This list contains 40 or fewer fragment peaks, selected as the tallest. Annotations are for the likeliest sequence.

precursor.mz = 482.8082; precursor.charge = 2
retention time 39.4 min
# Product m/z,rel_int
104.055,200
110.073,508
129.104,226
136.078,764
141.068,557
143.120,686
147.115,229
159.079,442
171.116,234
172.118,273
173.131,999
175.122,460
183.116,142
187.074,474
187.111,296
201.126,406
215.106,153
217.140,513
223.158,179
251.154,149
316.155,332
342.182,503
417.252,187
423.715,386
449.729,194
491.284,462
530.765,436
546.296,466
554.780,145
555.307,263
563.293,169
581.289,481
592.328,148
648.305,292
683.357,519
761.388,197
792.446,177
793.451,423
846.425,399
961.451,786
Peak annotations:
* 110.073 = H immonium
* 147.115 = y1
* 223.158 = a2
* 251.154 = b2
* 592.328 = b5
Interpretation: HINNLLLK, probability 90%
Mods: none | Formula: C44H77N13O11 | Mass error: +15.8 ppm | Share of listed intensity explained: 8% | Protein match: DUF1456 domain-containing protein (BTBSAS_50117, A0A1D2LB35) | Protein positions: 97-104 | Order not shown by the fragments: H1-I2, N3-L5

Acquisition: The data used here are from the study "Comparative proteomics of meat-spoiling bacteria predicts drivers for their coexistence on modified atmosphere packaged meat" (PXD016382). Sample conditions: material: bacterial cells; medium: meat simulation medium; time: exponential growth phase. Proteins were digested with trypsin. Fragment spectra were generated by HCD and measured on Q Exactive HF-X.